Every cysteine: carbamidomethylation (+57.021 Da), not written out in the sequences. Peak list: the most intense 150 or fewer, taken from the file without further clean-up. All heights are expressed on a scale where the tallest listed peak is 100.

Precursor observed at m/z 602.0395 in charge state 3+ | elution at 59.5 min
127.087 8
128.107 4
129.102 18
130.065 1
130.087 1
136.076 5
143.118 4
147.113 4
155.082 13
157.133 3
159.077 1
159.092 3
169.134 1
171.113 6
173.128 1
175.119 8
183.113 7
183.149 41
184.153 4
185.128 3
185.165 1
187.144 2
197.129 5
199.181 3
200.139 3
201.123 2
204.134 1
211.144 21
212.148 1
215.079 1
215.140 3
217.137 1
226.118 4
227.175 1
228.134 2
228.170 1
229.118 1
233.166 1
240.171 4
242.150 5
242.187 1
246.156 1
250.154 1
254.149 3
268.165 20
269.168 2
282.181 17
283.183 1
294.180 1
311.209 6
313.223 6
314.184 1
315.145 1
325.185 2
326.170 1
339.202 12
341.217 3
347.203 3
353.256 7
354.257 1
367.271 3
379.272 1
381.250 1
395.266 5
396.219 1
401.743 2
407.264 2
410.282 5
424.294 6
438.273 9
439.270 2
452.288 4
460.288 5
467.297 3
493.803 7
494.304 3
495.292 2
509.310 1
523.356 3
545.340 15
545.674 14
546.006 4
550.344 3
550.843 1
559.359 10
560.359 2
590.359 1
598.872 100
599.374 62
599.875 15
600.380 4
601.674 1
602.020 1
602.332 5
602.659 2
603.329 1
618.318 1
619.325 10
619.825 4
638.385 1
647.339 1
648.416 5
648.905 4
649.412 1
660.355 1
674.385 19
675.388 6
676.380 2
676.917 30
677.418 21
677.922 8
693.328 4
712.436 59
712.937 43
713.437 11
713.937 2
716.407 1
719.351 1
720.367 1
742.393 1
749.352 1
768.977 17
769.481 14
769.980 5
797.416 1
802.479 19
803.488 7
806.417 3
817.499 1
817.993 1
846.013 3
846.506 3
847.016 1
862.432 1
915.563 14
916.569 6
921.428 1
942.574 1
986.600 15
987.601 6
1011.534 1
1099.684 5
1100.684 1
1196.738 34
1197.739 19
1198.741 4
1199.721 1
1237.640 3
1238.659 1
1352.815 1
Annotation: 175.119 = y1+ +R, 246.156 = y2+ +A, 347.203 = y3+ +T, 460.288 = y4+ +L, 559.359 = y5+ +V, 674.385 = y6+ +D, 802.479 = y7+ +K, 401.743 = y7++, 915.563 = y8+ +L, 986.600 = y9+ +A, 493.803 = y9++, 1099.684 = y10+ +L, 550.344 = y10++, 1196.738 = y11+ +P, 598.872 = y11++, 1352.815 = y13+ +GV, 676.917 = y13++, 712.436 = y14++ +A, 768.977 = y15++ +L, 817.499 = y16++ +P, 545.340 = y16+++, 846.013 = y17++ +G, 171.113 = b2+ +LG, 268.165 = b3+ +P, 381.250 = b4+ +L, 452.288 = b5+ +A, 509.310 = b6+ +G, 250.154 = b3-H2O+, 143.118 = a2+, 240.171 = a3+, 353.256 = a4+, 424.294 = a5+, 127.087 = int GP-CO, 155.082 = int GP, 157.133 = int LA-CO, 169.134 = int VP-CO, 183.149 = int PL-CO, 185.128 = int LA, 187.144 = int LT-CO, 197.129 = int VP, 211.144 = int PL, 215.140 = int LT, 228.134 = int AGV, 242.150 = int LAG, 242.187 = int LK, 254.149 = int GVP, 282.181 = int PLA, 313.223 = int ALK, 325.185 = int AGVP, 339.202 = int GPLA, 341.217 = int LAGV, 395.266 = int PLAL, 438.273 = int PLAGV, 638.385 = int PLALKD, 184.153 = int PL-CO 13C, 212.148 = int PL 13C, 269.168 = b3+ 13C, 283.183 = int PLA 13C, 354.257 = a4+ 13C, 494.304 = y9++ 13C, 545.674 = y16+++ 13C, 546.006 = y16+++ 13C2, 550.843 = y10++ 13C, 560.359 = y5+ 13C, 599.374 = y11++ 13C, 599.875 = y11++ 13C2, 600.380 = y11++ 13C3, 675.388 = y6+ 13C, 677.418 = y13++ 13C, 677.922 = y13++ 13C2, 712.937 = y14++ 13C, 713.437 = y14++ 13C2, 713.937 = y14++ 13C3, 769.481 = y15++ 13C, 769.980 = y15++ 13C2, 803.488 = y7+ 13C, 916.569 = y8+ 13C, 987.601 = y9+ 13C, 1100.684 = y10+ 13C, 1197.739 = y11+ 13C, 1198.741 = y11+ 13C2
Top hit: LGPLAGVPLALKDVLTAR (99%)
Theoretical neutral mass: 1803.0982 Da
Explained intensity: 84%
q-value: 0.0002
Protein's organism: Frankia alni
Neutral mass: 1803.097 Da
Order not shown by the fragments: none

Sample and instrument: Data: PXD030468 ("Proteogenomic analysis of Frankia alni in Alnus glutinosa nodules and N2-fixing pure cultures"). Species: Frankia alni. Experimental condition: strain: ACN14a. The digest was prepared with trypsin. Which instrument? Q Exactive HF.